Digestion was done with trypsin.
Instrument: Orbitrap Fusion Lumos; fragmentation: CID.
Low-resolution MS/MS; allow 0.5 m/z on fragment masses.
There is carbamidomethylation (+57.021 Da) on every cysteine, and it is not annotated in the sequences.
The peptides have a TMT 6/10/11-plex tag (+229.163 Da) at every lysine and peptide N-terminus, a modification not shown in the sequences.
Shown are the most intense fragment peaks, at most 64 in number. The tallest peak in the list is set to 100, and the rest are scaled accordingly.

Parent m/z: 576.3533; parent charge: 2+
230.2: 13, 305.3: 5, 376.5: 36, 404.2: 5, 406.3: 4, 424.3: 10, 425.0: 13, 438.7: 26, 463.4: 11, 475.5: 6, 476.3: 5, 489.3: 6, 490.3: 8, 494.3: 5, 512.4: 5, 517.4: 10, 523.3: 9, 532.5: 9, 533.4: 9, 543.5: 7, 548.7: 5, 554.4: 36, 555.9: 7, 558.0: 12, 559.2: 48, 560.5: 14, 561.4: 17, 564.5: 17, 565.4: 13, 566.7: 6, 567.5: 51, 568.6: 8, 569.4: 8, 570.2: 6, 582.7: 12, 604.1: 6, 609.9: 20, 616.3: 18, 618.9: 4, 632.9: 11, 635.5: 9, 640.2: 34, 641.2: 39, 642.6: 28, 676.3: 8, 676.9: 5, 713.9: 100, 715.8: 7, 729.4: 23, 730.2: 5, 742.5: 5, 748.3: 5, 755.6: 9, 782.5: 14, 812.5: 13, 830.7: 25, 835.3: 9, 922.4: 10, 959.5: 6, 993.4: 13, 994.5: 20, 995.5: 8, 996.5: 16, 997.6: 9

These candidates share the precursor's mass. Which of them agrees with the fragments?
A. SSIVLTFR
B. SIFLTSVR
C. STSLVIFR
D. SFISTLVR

(A)

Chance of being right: 99%
Fragment ions:
* 305.3 = y2-NH3
* 376.5 = a2
* 404.2 = b2
* 406.3 = y3-NH3
* 489.3 = a3
* 517.4 = b3
* 567.5 = precursor-H2O++
* 616.3 = b4
* 635.5 = y5
* 729.4 = b5
* 812.5 = b6-H2O
* 830.7 = b6
* 835.3 = y7
* 959.5 = b7-H2O